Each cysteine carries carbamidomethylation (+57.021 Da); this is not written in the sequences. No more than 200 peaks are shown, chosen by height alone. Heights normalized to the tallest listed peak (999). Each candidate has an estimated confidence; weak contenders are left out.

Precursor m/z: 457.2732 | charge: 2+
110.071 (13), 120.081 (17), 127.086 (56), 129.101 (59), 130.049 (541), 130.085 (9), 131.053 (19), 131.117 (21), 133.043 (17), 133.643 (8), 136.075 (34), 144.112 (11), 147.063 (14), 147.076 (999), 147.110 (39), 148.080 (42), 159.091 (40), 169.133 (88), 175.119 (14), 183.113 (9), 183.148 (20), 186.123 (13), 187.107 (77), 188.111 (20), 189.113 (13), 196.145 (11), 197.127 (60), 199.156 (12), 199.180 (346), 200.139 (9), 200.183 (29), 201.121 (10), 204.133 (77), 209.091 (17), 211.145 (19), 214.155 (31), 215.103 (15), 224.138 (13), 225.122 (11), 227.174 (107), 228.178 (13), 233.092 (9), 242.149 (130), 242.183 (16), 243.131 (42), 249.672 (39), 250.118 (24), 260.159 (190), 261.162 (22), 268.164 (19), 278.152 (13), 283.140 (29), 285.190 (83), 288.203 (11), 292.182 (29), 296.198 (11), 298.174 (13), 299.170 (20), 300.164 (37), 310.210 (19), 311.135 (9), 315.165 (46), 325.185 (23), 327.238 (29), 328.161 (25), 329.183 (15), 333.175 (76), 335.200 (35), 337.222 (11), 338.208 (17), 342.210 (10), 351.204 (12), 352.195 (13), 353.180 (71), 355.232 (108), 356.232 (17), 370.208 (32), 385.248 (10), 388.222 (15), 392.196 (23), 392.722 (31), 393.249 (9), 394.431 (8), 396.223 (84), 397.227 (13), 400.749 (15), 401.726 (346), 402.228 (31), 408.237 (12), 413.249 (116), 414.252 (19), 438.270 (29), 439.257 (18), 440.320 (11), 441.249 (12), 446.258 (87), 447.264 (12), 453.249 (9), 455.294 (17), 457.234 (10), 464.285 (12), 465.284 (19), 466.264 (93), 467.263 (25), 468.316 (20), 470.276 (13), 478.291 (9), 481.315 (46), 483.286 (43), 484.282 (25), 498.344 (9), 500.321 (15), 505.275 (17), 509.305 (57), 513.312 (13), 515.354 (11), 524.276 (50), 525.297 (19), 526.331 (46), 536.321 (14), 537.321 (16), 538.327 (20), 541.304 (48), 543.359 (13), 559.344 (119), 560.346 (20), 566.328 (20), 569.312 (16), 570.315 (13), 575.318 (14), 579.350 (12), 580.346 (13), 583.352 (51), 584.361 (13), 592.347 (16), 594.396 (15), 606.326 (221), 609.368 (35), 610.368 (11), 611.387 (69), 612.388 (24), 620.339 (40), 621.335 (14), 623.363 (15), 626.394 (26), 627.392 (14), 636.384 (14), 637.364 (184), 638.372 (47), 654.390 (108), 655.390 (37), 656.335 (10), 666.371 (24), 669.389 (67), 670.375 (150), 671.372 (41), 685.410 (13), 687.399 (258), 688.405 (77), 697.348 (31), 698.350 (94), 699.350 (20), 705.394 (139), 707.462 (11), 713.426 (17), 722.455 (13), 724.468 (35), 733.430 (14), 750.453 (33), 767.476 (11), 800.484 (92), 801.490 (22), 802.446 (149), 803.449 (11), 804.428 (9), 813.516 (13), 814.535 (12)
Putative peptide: (carb)-LKQIGALQ
Confidence in the match: 0.70
Also possible: LK(carb)QIGALQ, 0.20
Protein: Glutaredoxin-1 (GLRX, P35754) | Residues: 99-106 | Neutral mass: 912.532 Da
Ions assigned, taking the likeliest candidate: a1 = 129.101, y1-NH3 = 130.049, y1-NH3 iso1 = 131.053, y1 = 147.076, y1 iso1 = 148.080, y2-H2O = 242.149, y2-NH3 = 243.131, y2 = 260.159, y2 iso1 = 261.162, b2-NH3 = 268.164, b2 = 285.190, b5++ = 292.182, int. QIG = 299.170, int. IGAL = 355.232, int. IGAL iso1 = 356.232, y4-H2O = 370.208, a3 = 385.248, y4 = 388.222, b3-NH3 = 396.223, b3-NH3 iso1 = 397.227, b3 = 413.249, b3 iso1 = 414.252, y5-NH3 = 484.282, b4-NH3 = 509.305, b4 = 526.331, b5-NH3 = 566.328, b5 = 583.352, b5 iso1 = 584.361, a6 = 626.394, a6 iso1 = 627.392, b6-H2O = 636.384, b6-NH3 = 637.364, b6-NH3 iso1 = 638.372, b6 = 654.390, b6 iso1 = 655.390, b7-NH3 = 750.453, b7 = 767.476

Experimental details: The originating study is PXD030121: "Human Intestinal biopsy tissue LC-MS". The specimen is from Homo sapiens. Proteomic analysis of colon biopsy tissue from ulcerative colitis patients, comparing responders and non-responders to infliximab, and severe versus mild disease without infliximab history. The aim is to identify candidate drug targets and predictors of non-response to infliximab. Sample details: material: colon biopsy tissue; clinical group: severe ulcerative colitis; treatment: none (no infliximab history). Digested with trypsin. Precursors were fragmented using HCD; instrument: Orbitrap Exploris 480.